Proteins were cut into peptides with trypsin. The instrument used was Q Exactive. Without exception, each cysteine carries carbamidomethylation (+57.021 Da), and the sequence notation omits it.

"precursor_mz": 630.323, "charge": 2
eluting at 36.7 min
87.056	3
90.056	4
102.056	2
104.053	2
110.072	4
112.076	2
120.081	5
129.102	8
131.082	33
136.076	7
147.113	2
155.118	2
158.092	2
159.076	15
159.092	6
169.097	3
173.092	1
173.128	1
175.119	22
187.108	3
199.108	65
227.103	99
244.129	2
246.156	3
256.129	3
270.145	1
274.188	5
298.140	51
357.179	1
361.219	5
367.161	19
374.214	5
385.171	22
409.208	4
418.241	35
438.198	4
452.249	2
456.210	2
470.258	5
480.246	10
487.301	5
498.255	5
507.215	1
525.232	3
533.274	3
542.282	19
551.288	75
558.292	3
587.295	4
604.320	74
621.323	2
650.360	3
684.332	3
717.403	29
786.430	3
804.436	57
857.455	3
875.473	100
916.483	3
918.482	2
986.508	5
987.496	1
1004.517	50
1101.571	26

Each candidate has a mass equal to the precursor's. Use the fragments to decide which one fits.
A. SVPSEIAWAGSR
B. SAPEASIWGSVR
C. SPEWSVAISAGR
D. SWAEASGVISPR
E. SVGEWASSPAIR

Choose B, SAPEASIWGSVR. How many b and y ions does each candidate match? 2 for A, 15 for B, 1 for C, 2 for D and 3 for E.

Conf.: confident, 99%
Matched peaks: immonium E 102.056, a2 131.082, y1-NH3 158.092, b2 159.076, immonium W 159.092, internal AP 169.097, y1 175.119, internal SV 187.108, internal PE-CO 199.108, internal PE 227.103, internal GSV 244.129, b3 256.129, y2 274.188, internal APE 298.140, a4 357.179, y3 361.219, b4-H2O 367.161, b4 385.171, y4 418.241, b5-H2O 438.198, b5 456.210, internal PEASI 498.255, b6-H2O 525.232, y10-H2O(2+) 542.282, y10(2+) 551.288, y5-NH3 587.295, y5 604.320, parent-H2O(2+) 621.323, internal PEASIW 684.332, y6 717.403, y7-H2O 786.430, y7 804.436, y8-H2O 857.455, y8 875.473, y9-H2O 986.508, y9-NH3 987.496, y9 1004.517, y10 1101.571